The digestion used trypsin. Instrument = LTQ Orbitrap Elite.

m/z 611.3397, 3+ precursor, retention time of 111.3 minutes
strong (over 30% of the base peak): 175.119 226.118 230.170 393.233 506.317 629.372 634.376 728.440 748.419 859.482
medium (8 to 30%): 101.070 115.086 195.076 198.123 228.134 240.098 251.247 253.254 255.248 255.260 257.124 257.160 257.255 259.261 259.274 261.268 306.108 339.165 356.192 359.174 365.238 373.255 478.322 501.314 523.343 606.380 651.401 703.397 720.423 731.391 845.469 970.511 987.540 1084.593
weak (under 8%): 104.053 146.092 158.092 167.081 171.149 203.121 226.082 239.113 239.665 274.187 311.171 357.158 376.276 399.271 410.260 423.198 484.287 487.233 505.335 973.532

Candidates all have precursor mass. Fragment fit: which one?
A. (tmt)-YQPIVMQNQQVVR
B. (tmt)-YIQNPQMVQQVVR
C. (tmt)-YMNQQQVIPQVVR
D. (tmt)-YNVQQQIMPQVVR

Select B ((tmt)-YIQNPQMVQQVVR). Matched b and y ions: 6 for A, 15 for B, 5 for C and 5 for D.

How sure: 99%
Peaks accounted for: y1 (175.119), y2 (274.187), y3 (373.255), y4 (501.314), y5 (629.372), y6 (728.440), y7 (859.482), y8 (987.540), y9 (1084.593), b1 (393.233), b2 (506.317), b3 (634.376), b4 (748.419), b5 (845.469), b6 (973.532), y1-NH3 (158.092), y2-NH3 (257.160), y4-NH3 (484.287), y8-NH3 (970.511), b4-NH3 (731.391), a1 (365.238), a2 (478.322), a3 (606.380), a4 (720.423), internal-PQ-CO (198.123), internal-PQ (226.118), internal-VQ (228.134), internal-QQ (257.124), internal-IQN (356.192), internal-PQM (357.158), internal-QMV (359.174), internal-QMVQ (487.233), imm(Q) (101.070), imm(M) (104.053), whole tag (230.170)